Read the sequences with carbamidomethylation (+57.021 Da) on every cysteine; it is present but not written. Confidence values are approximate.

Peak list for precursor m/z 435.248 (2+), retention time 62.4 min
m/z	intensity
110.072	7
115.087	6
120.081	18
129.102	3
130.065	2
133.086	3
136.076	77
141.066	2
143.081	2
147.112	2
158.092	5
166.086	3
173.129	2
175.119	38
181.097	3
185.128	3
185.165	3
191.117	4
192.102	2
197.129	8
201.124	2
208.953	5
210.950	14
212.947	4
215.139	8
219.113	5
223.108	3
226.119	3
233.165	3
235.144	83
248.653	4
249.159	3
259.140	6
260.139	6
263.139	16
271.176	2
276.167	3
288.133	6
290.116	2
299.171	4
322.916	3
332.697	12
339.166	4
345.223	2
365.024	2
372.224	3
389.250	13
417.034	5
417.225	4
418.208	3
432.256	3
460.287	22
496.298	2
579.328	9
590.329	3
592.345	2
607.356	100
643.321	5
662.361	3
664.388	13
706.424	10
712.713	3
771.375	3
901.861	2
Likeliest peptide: YVFAITR [99%]
Modifications: none
Formula: C42H64N10O10
Theoretical neutral mass: 868.4807 Da
Neutral mass: 868.481 Da
Residues the ladder does not order: none
Fragment ions:
110.072	7	n/a
115.087	6	n/a
120.081	18	imm(F)
129.102	3	n/a
130.065	2	n/a
133.086	3	n/a
136.076	77	imm(Y)
141.066	2	n/a
143.081	2	n/a
147.112	2	n/a
158.092	5	y1-NH3
166.086	3	n/a
173.129	2	n/a
175.119	38	y1
181.097	3	n/a
185.128	3	internal AI
185.165	3	n/a
191.117	4	internal FA-CO
192.102	2	n/a
197.129	8	internal IT-H2O
201.124	2	n/a
208.953	5	n/a
210.950	14	n/a
212.947	4	n/a
215.139	8	internal IT
219.113	5	internal FA
223.108	3	n/a
226.119	3	n/a
233.165	3	n/a
235.144	83	a2
248.653	4	n/a
249.159	3	n/a
259.140	6	y2-NH3
260.139	6	n/a
263.139	16	b2
271.176	2	n/a
276.167	3	y2
288.133	6	n/a
290.116	2	n/a
299.171	4	n/a
322.916	3	n/a
332.697	12	n/a
339.166	4	n/a
345.223	2	n/a
365.024	2	n/a
372.224	3	y3-NH3
389.250	13	y3
417.034	5	n/a
417.225	4	n/a
418.208	3	n/a
432.256	3	n/a
460.287	22	y4
496.298	2	n/a
579.328	9	n/a
590.329	3	y5-NH3
592.345	2	n/a
607.356	100	y5
643.321	5	n/a
662.361	3	n/a
664.388	13	n/a
706.424	10	y6
712.713	3	n/a
771.375	3	n/a
901.861	2	n/a

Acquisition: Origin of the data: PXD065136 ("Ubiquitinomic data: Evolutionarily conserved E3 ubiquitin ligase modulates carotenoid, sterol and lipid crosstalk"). organism=Phaffia rhodozyma. Conditions of this sample: strain: CBS 6938; material: cells; time: 12 h culture; extract: K-ε-GG ubiquitin remnant peptide enrichment. Protein cleavage by trypsin. The peptide ions were fragmented by HCD; the mass spectrometer was Q Exactive HF-X.